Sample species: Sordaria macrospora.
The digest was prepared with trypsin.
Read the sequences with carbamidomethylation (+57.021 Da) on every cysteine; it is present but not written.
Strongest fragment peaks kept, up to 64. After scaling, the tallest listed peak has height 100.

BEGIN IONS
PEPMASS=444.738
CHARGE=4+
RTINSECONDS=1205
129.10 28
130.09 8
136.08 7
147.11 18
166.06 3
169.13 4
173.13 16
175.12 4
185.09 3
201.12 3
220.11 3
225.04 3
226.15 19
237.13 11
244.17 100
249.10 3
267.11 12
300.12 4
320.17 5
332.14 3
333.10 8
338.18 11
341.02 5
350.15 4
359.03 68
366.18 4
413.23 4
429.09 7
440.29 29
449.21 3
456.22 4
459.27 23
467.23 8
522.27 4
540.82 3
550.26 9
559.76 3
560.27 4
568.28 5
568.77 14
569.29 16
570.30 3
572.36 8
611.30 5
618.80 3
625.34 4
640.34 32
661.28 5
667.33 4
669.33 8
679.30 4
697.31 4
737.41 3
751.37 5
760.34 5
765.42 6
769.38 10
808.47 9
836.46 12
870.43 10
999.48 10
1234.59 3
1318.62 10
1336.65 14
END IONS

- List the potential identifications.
  - TVHETEALRPSDPVPK (99%)

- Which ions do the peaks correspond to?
  129.10 y1-H2O | 130.09 y1-NH3 | 147.11 y1 | 173.13 a2 | 201.12 b2 | 226.15 y2-H2O | 244.17 y2 | 300.12 internal PSD | 320.17 b3-H2O | 338.18 b3 | 366.18 internal VHE | 440.29 y4 | 449.21 b4-H2O | 456.22 internal RPSD | 467.23 b4 | 550.26 b5-H2O | 568.28 b5 | 679.30 b6-H2O | 697.31 b6 | 1336.65 b12

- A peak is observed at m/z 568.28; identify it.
  It is b5 at m/z 568.28: the first 5 residues (TVHET), charge 1+.

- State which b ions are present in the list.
  b2, b3, b4, b5, b6 and b12.

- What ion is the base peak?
  m/z 244.17 is due to y2, that is, the last 2 residues (PK), charge 1+.

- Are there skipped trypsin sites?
  No, none.